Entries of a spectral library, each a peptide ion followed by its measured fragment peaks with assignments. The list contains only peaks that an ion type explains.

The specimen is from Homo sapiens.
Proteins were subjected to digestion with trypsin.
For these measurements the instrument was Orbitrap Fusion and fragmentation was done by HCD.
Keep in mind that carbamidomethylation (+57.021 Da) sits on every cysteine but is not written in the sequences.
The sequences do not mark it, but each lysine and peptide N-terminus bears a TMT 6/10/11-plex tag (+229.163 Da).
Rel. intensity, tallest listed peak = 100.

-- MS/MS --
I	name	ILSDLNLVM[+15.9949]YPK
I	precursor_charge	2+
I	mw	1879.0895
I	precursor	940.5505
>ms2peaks
[136.076, 8.1%] (imm Y)
[230.170, 40.4%] (whole tag)
[315.259, 9.5%] (a1)
[343.254, 20.6%] (b1)
[376.275, 16.8%] (y1)
[456.339, 15.3%] (b2)
[473.328, 60.6%] (y2)
[543.370, 6.2%] (b3)
[636.389, 11.7%] (y3)
[658.397, 26.3%] (b4)
[719.430, 18.8%] (y4-CH4SO)
[771.481, 12.5%] (b5)
[783.428, 7.3%] (y4)
[818.499, 9.6%] (y5-CH4SO)
[885.525, 25.0%] (b6)
[908.553, 100.0%] (precursor-CH4SO 2+)
[932.038, 4.7%] (precursor-NH3 2+)
[970.610, 7.2%] (a7)
[998.611, 22.4%] (b7)
[1045.619, 5.9%] (y7-CH4SO)
[1069.679, 7.0%] (a8)
[1097.675, 23.2%] (b8)
[1109.619, 5.0%] (y7)
[1158.709, 5.0%] (y8-CH4SO)
[1180.713, 8.3%] (b9-CH4SO)
[1244.722, 8.0%] (b9)
[1407.774, 4.5%] (b10)
[1473.845, 4.3%] (y11-CH4SO)
[1474.859, 6.9%] (y11-CH4SO isotope)
P(correct): 99%

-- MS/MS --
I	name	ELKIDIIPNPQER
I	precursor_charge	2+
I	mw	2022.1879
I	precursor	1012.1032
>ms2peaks
[175.119, 36.9%] (y1)
[230.170, 55.1%] (whole tag)
[355.161, 6.3%] (internal PQE)
[359.214, 18.8%] (b1)
[472.296, 11.8%] (b2)
[512.246, 28.6%] (y4-NH3)
[529.273, 22.8%] (y4)
[642.421, 22.4%] (b7 2+)
[699.461, 7.7%] (internal LKID)
[723.343, 14.9%] (y6-NH3)
[740.370, 49.3%] (y6)
[747.969, 8.3%] (b9 2+)
[776.458, 11.8%] (y11 2+)
[801.561, 14.2%] (a3)
[829.554, 36.1%] (b3)
[833.000, 29.3%] (y12 2+)
[853.453, 15.0%] (y7)
[925.042, 8.5%] (b12 2+)
[942.644, 17.8%] (b4)
[966.538, 90.8%] (y8)
[1003.094, 10.8%] (precursor-H2O 2+)
[1003.592, 49.2%] (precursor-NH3 2+)
[1057.665, 100.0%] (b5)
[1081.566, 28.6%] (y9)
[1170.753, 39.7%] (b6)
[1194.645, 30.1%] (y10)
[1255.841, 10.3%] (a7)
[1283.832, 69.9%] (b7)
[1494.937, 20.1%] (b9)
[1551.904, 10.4%] (y11)
[1664.986, 16.7%] (y12)
P(correct): 99%